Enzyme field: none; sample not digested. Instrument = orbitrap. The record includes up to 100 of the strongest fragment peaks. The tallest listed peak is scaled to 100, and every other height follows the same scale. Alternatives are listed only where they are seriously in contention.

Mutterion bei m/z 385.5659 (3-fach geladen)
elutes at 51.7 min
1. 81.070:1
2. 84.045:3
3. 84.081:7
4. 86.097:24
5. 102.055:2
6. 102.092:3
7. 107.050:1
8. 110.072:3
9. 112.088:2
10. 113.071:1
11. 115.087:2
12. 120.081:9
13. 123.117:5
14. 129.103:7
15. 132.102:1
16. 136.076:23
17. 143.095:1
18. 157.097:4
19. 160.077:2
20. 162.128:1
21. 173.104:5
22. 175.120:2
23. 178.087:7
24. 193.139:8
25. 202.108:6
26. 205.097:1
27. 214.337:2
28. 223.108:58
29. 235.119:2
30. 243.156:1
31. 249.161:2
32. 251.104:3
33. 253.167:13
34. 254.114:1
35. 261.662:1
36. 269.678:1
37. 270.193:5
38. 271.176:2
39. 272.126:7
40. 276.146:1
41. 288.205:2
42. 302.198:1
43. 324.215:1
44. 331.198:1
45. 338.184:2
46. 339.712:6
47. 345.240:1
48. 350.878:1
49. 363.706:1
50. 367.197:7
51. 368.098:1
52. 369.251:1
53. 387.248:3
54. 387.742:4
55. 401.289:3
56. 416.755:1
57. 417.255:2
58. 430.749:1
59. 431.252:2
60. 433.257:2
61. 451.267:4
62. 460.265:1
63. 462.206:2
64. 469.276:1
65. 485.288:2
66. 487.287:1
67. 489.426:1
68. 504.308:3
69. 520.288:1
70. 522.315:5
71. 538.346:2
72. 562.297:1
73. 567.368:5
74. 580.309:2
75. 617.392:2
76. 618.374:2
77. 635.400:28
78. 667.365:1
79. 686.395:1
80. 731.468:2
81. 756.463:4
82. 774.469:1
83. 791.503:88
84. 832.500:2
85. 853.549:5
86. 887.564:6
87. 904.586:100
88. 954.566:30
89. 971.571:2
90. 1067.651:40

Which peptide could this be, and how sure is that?
SYLRPHLRI
Conf.: 99%

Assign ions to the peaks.
- imm L/I, 86.097
- imm H, 110.072
- imm R-NH3, 112.088
- y1, 132.102
- imm Y, 136.076
- a2, 223.108
- PH internal, 235.119
- b2, 251.104
- y4²⁺, 269.678
- y2-H2O, 270.193
- y2-NH3, 271.176
- y2, 288.205
- y7³⁺, 302.198
- y6-NH3²⁺, 387.742
- y3, 401.289
- YLR internal, 433.257
- LRPH internal, 504.308
- b4, 520.288
- y4, 538.346
- y5-NH3, 618.374
- y5, 635.400
- y6-NH3, 774.469
- y6, 791.503
- y7-NH3, 887.564
- y7, 904.586
- y8, 1067.651